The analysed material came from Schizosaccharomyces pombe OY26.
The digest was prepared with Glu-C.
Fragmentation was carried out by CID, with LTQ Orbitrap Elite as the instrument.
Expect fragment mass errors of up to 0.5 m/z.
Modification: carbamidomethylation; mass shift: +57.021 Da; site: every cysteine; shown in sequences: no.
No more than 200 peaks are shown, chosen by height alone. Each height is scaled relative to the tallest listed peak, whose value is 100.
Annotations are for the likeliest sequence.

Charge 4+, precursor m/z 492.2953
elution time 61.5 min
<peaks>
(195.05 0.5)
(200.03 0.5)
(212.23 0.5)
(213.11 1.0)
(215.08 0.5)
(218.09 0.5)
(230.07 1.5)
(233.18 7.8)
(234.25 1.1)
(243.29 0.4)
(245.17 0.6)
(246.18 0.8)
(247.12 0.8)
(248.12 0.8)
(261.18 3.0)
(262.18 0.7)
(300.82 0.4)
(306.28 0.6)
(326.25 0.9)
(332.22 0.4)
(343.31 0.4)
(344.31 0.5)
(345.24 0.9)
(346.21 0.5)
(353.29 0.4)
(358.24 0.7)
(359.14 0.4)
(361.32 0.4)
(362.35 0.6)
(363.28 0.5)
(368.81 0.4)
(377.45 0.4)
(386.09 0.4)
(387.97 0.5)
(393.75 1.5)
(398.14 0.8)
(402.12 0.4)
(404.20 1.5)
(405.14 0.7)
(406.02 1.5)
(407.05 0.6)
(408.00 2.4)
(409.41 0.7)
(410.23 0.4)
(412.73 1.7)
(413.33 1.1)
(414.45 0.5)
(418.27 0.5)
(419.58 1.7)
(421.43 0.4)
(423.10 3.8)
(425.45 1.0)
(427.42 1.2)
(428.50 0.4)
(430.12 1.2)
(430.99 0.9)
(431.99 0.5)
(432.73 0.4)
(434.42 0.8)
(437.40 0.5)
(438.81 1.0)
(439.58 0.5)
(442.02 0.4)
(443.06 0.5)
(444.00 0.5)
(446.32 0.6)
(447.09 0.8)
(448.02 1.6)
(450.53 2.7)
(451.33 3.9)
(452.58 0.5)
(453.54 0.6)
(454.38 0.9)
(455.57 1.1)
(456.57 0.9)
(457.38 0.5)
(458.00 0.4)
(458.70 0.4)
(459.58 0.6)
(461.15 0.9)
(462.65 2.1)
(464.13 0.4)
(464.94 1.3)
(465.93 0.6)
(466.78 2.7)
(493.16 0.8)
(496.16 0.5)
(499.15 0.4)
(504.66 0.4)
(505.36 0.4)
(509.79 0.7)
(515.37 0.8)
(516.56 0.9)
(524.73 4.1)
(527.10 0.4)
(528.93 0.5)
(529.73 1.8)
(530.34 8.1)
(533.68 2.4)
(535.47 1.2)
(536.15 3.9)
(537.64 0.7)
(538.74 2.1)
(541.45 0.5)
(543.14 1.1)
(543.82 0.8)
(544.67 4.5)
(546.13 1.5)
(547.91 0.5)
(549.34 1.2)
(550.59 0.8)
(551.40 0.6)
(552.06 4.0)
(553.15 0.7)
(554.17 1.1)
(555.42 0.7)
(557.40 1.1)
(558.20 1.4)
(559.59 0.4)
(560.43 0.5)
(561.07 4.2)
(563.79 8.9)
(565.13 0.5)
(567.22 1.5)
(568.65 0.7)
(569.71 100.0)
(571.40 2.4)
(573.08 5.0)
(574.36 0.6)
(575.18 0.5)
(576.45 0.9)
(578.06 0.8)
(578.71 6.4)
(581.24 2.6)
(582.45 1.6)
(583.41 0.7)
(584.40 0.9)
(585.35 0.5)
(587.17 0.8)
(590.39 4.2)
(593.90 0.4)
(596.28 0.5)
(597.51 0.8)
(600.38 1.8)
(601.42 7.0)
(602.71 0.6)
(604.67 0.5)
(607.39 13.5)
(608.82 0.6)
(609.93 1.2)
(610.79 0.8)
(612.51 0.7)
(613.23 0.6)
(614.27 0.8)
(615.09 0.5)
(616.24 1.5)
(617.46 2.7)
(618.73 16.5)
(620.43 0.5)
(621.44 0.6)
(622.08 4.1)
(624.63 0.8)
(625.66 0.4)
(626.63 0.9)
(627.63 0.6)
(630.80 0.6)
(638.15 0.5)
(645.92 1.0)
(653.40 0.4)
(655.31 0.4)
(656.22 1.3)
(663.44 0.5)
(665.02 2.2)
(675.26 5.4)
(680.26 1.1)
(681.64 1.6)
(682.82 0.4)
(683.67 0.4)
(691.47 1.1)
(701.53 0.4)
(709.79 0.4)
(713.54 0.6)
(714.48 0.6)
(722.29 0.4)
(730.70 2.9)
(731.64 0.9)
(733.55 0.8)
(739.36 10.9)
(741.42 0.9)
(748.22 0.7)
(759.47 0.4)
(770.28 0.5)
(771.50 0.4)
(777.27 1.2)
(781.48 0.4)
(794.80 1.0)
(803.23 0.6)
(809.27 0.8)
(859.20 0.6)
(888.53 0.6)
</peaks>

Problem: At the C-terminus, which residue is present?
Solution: Glycine, written G.

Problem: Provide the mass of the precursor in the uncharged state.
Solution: From (m/z − 1.00728) × 4 we get 1965.152 Da.

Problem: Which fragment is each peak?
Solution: 618.73 y11(2+), 739.36 y13(2+) +QL, 569.71 y15(3+) +TQ, 607.39 y16(3+) +L, 261.18 b2 +FL, 451.33 b8(2+), 233.18 a2, 563.79 y15-NH3(3+) or y15-H2O(3+)

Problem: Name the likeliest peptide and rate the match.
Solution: FLTQQLGLQKKNIKIHG (confidence 0.95)

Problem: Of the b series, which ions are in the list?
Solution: b2 and b8.

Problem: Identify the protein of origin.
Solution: Protein translation factor sui1 (sui1, P79060), residues 92 to 108.

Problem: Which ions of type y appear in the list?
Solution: y11, y13, y15 and y16.

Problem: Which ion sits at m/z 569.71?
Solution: It is y15(3+) at m/z 569.71: the last 15 residues (TQQLGLQKKNIKIHG), charge 3+.